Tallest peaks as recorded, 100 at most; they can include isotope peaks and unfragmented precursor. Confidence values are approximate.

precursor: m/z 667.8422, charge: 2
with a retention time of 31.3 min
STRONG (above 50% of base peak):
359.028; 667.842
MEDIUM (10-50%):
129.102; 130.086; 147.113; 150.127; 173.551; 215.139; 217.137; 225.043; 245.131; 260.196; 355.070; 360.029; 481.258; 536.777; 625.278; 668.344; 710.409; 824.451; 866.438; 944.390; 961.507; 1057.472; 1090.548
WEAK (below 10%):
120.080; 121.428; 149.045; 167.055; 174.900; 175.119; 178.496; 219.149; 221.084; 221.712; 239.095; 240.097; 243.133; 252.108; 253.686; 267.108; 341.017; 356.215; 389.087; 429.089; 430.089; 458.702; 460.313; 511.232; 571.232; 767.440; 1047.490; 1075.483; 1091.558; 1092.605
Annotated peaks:
147.113: y1
260.196: y2
460.313: y4
710.409: y6
824.451: y7
961.507: y8
481.258: y8^2+
1090.548: y9
245.131: b2
511.232: b4
625.278: b5
1075.483: b9
129.102: y1-18
130.086: y1-17
536.777: y9-18^2+
944.390: b8-18
1057.472: b9-18
217.137: a2
1047.490: a9
667.842: prec^2+
215.139: internal LE-28
243.133: internal LE
252.108: internal HN
267.108: internal EH
668.344: prec^2+ isotope
1091.558: y9 isotope
Top candidate: MLEHNYSSLLK
How sure: 99%
Close rivals: -
Modified residues: none
Calculated monoisotopic mass: 1333.6700 Da
Bonds covered: 7 of 10
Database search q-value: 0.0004
Observed mass: 1333.670 Da
Residues the ladder does not order: M1-L2, Y6-S7, S8-L9

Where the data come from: The enzyme used for digestion was trypsin. Analysis was carried out on Orbitrap Fusion.